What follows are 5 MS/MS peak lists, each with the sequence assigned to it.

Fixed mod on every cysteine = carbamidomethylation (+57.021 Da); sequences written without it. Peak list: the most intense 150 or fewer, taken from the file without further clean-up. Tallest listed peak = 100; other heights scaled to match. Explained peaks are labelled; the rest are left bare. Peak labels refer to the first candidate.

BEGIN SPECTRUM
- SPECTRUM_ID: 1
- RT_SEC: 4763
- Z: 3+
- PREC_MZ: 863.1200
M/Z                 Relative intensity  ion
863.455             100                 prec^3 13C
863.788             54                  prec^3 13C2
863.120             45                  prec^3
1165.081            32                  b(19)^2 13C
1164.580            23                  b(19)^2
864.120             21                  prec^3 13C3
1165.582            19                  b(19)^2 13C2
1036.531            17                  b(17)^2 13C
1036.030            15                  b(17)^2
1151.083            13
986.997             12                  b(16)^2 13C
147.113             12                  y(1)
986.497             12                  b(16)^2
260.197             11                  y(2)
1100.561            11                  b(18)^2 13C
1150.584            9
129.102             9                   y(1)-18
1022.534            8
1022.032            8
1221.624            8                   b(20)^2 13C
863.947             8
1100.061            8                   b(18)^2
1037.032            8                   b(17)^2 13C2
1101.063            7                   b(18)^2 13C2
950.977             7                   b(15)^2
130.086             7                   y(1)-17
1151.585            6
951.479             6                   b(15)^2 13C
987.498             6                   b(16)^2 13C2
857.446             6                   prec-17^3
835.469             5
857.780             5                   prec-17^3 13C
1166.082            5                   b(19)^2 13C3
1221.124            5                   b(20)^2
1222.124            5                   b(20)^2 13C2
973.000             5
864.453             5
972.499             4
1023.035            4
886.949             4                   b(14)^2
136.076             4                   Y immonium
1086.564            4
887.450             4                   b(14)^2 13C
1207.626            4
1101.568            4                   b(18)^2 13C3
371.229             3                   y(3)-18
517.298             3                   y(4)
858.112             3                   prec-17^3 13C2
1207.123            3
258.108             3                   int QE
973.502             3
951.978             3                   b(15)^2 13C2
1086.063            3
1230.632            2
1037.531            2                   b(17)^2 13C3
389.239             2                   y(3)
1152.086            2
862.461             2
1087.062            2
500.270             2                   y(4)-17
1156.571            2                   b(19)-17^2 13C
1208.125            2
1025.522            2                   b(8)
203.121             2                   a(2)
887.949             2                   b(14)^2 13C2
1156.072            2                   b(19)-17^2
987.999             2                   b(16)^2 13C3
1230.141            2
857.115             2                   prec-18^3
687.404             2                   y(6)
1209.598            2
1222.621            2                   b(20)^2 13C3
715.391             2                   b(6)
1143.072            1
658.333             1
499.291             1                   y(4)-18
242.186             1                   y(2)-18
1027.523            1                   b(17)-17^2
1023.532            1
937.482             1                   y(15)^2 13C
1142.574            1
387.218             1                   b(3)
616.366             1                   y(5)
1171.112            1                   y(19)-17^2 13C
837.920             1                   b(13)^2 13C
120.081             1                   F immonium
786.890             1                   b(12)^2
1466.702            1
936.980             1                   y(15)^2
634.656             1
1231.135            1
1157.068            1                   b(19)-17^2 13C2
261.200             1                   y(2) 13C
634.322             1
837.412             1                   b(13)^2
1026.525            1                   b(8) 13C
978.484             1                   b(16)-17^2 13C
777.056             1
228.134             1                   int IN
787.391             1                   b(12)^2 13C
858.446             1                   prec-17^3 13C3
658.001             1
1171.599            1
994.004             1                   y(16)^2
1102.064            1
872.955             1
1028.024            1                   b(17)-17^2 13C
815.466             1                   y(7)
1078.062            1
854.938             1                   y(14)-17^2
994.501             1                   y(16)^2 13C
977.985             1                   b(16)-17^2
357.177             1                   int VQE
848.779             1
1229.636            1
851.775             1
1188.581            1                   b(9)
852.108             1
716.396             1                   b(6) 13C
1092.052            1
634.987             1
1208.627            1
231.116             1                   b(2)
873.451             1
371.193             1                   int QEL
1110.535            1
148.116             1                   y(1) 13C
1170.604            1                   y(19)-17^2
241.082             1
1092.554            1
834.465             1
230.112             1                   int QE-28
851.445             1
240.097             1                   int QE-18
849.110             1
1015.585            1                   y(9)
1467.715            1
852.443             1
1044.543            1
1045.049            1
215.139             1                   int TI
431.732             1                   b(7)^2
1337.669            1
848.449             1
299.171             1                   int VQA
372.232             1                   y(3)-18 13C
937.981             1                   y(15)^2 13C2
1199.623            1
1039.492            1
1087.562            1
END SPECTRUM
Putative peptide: MVRTINFYYNNRTVQAVQELK, high, 99%
Order not fixed by the main ion series: M1-V2, T4-I5, N10-R12

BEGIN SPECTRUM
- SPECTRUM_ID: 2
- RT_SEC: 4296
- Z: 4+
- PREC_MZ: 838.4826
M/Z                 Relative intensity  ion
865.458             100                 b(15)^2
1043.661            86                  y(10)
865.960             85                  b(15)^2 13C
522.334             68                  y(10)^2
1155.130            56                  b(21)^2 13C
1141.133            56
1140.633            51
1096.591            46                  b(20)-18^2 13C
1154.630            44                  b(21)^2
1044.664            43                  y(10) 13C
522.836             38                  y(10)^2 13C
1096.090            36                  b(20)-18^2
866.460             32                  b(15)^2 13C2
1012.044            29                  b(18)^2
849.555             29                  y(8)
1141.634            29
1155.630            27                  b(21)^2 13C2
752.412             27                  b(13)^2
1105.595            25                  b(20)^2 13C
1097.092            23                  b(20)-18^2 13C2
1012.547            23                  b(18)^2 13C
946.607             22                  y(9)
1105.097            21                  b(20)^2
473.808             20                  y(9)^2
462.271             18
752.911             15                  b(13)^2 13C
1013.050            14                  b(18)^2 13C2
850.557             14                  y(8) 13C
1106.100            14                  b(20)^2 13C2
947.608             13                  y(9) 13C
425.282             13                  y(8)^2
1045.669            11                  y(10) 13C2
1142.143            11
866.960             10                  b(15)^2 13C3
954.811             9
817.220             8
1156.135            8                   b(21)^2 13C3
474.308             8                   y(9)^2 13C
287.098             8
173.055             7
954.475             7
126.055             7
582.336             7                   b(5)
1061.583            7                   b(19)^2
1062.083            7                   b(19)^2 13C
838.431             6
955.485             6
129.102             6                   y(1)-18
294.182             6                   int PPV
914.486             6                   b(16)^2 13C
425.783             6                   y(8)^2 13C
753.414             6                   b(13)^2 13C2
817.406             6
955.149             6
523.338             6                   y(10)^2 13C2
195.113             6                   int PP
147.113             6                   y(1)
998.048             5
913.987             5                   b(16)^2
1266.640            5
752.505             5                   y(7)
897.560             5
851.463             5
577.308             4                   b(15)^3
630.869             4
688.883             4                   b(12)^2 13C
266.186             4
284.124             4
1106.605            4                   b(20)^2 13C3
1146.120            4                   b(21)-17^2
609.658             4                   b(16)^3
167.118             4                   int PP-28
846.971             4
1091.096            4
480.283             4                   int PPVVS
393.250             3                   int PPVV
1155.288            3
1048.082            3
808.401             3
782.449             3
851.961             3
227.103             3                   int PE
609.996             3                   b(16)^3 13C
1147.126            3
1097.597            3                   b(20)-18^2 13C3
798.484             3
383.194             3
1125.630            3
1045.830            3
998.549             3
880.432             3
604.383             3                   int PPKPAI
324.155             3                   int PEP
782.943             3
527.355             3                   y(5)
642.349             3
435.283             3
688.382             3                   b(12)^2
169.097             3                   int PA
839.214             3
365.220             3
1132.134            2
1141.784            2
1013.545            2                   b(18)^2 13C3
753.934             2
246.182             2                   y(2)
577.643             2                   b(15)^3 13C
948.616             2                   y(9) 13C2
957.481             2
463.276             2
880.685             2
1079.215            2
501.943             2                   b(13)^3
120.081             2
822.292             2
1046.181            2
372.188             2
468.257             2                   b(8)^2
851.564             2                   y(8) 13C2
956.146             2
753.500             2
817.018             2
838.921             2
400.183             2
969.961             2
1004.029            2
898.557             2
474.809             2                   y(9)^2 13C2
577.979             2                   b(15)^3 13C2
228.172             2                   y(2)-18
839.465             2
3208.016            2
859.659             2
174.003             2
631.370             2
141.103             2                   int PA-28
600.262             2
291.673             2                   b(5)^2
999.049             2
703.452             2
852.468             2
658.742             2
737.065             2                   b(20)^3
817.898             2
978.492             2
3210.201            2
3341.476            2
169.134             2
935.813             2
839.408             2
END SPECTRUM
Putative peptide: RSPLQPQQQGRVQPEPPVVSVPPPPKPAIVK, high, 99%
Order not fixed by the main ion series: R1-Q5, P6-Q8, Q9-V12, P14-E15, P17-V18, P25-K26, P27-I29

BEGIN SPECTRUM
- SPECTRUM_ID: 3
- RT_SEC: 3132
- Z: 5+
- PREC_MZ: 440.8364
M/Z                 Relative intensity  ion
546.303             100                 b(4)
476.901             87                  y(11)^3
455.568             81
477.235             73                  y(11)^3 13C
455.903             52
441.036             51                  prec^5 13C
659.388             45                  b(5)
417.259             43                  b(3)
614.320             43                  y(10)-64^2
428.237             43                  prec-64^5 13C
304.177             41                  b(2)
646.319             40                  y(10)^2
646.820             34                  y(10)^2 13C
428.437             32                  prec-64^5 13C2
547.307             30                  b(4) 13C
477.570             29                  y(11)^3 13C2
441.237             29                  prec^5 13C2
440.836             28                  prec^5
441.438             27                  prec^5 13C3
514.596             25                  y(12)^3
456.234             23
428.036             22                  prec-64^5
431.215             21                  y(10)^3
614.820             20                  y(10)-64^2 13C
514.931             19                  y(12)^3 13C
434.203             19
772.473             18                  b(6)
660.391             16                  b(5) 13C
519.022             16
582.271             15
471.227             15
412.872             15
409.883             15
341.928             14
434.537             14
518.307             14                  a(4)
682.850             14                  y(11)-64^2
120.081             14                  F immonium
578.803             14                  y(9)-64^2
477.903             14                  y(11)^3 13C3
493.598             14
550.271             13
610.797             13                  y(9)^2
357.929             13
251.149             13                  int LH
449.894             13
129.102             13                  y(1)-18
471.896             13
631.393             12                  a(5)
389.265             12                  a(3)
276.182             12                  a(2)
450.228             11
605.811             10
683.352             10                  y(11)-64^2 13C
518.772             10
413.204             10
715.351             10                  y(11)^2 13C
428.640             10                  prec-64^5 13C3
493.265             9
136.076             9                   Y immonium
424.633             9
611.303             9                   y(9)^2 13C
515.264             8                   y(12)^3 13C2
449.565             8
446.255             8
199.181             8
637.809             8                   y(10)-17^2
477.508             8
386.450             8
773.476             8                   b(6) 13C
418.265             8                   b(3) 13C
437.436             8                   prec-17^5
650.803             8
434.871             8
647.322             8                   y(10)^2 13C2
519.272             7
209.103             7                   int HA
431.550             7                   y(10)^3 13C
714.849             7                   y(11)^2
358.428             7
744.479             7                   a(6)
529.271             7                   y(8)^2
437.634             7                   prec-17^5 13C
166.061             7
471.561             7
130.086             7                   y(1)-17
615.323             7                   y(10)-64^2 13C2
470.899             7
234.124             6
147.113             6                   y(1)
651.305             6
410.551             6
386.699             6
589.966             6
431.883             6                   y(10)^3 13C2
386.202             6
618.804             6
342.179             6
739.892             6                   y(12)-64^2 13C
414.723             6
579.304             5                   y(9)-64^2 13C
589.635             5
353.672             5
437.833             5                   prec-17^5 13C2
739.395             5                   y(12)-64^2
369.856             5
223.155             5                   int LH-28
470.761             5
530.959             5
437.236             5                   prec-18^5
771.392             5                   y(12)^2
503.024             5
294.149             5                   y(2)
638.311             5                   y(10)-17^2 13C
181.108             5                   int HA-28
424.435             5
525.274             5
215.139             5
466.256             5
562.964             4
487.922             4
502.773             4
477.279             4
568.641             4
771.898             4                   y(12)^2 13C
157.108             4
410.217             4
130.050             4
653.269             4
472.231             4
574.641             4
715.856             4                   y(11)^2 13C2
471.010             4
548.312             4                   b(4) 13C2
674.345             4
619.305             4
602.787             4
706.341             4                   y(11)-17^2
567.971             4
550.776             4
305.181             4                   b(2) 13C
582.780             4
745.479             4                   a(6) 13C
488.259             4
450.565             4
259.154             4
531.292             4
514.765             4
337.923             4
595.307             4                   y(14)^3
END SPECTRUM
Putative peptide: RFLEILHAYQRGHREM(ox)K, high, 99%
Order not fixed by the main ion series: R1-F2, Q10-E15

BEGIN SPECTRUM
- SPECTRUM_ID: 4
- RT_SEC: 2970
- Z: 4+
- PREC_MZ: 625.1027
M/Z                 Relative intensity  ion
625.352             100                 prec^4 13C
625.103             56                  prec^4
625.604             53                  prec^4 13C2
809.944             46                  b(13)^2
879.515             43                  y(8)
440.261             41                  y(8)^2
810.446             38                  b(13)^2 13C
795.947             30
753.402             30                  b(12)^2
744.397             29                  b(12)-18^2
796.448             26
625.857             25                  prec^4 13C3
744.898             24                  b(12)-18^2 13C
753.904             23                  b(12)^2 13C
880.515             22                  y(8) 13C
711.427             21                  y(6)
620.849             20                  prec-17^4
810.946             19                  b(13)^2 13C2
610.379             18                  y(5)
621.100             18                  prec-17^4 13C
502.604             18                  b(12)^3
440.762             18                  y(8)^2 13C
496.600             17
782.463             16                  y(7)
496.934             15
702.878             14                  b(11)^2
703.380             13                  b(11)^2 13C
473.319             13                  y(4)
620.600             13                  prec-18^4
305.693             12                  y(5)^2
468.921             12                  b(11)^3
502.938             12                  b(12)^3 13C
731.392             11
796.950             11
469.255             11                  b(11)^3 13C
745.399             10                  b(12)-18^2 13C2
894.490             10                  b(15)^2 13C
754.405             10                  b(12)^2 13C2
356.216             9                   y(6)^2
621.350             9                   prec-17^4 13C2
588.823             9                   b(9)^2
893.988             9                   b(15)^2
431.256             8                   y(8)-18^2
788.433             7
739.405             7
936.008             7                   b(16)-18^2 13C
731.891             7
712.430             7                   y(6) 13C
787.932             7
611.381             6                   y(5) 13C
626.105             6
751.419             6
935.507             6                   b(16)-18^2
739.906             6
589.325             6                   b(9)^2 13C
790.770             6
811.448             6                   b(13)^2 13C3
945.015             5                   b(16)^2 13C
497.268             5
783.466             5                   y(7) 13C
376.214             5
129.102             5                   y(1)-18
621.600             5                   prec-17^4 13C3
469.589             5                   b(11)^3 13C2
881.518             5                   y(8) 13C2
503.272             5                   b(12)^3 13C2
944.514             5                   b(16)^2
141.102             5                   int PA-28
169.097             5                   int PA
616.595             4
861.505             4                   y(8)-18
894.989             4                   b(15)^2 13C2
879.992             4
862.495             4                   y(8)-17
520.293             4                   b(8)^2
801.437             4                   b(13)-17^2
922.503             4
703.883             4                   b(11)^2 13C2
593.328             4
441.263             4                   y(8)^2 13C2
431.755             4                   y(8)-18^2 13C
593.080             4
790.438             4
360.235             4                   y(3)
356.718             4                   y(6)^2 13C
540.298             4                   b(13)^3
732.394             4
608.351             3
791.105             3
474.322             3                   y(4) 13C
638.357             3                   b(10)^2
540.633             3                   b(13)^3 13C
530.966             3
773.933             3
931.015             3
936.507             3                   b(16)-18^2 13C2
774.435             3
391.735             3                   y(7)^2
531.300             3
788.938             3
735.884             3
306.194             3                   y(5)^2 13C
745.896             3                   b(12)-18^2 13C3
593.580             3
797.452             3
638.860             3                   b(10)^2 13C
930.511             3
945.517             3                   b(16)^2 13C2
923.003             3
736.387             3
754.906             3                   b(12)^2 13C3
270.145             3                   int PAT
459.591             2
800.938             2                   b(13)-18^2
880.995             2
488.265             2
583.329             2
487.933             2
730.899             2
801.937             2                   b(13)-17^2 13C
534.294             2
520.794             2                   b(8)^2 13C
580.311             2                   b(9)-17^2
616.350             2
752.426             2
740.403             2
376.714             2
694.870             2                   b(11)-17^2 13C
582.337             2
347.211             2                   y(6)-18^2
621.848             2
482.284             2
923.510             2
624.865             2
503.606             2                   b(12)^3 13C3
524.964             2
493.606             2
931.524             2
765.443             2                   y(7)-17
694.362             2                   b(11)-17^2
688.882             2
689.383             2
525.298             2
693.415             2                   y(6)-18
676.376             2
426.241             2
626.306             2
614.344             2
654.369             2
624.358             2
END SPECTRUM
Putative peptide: HRELFLSRHVETLPATHIRGK, high, 99%
Order not fixed by the main ion series: H1-R8, R19-K21

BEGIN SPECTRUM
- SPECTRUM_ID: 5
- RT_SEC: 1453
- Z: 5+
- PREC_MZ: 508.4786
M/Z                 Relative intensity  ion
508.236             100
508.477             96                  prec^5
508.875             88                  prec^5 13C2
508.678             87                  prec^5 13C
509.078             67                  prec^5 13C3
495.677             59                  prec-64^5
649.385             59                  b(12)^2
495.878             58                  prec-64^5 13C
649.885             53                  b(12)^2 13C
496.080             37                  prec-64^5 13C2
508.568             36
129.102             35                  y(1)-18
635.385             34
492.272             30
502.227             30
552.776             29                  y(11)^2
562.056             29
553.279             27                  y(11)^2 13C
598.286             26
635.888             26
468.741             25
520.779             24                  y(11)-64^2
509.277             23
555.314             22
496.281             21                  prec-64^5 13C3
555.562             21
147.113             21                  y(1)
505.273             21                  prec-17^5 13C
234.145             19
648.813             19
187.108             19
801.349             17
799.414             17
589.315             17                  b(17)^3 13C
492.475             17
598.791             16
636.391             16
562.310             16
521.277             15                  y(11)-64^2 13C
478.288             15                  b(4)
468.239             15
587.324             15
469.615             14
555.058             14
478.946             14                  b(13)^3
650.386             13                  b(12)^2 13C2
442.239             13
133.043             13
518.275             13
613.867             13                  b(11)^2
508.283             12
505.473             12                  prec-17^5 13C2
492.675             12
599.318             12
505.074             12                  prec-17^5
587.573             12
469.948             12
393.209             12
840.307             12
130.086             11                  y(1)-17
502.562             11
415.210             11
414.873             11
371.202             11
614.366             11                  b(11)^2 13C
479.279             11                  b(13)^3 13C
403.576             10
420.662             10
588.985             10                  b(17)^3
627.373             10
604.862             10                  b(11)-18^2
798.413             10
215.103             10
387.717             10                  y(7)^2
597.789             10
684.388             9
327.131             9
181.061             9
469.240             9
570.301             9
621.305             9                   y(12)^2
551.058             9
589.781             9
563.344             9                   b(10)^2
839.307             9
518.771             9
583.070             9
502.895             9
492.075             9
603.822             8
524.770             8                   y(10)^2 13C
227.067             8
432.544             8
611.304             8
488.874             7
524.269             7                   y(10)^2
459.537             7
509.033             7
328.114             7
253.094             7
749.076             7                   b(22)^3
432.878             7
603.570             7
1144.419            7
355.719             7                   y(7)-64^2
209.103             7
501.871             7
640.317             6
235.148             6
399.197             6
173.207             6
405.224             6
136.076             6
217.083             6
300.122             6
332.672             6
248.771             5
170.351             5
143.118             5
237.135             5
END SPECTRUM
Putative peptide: LRAHLARHVATAHGSGEGARPVM(ox)K, fairly high, 90%
Order not fixed by the main ion series: L1-H4, L5-A10, S15-E17, G18-V22

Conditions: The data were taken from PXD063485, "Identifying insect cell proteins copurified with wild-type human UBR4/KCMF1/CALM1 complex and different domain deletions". The sample was sourced from Trichoplusia ni. Conditions of this sample: strain: High Five cells; material: purified recombinant human UBR4/KCMF1/CALM1 complex with copurified insect proteins; extract: HisTrap affinity and size-exclusion purification. The digestion used trypsin. Mass spectrometer: Orbitrap Exploris 480. Fragmentation method: HCD.